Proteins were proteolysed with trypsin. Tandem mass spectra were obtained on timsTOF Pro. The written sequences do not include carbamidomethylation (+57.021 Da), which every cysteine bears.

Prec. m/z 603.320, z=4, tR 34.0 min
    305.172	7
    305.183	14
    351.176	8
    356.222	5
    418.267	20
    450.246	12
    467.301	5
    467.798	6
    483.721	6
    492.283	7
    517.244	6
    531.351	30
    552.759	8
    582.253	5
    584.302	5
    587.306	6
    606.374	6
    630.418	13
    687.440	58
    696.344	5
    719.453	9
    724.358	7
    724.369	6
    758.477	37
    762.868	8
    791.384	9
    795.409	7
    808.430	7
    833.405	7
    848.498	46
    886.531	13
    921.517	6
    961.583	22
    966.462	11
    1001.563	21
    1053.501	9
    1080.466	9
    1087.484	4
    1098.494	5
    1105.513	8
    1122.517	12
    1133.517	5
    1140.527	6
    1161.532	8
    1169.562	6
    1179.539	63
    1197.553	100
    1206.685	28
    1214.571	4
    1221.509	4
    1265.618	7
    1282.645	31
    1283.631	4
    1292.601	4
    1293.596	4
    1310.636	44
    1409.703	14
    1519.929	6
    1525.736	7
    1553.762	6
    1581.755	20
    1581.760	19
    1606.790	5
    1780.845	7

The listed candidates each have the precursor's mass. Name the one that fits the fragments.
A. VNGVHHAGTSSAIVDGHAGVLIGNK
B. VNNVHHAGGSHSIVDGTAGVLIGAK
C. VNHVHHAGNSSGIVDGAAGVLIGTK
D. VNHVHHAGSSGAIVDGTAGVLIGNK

Answer: C
b and y ions matched in the spectrum: 0 for A, 9 for B, 24 for C and 6 for D.

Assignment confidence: 0.99
Fragment matches:
y3: 305.183
y4: 418.267
y5: 531.351
y6: 630.418
y7: 687.440
y8: 758.477
y10: 886.531
y11: 1001.563
y18(2+): 808.430
b3: 351.176
b4: 450.246
b5: 587.306
b6: 724.369
b7: 795.409
b9: 966.462
b10: 1053.501
b11: 1140.527
b12: 1197.553
b13: 1310.636
b14: 1409.703
b15(2+): 762.868
b16: 1581.755
b16(2+): 791.384
b19: 1780.845
y11-18(2+): 492.283
b11-18: 1122.517
b12-18: 1179.539
b13-17: 1293.596
b14-18(2+): 696.344
a12: 1169.562
a13: 1282.645
a16: 1553.762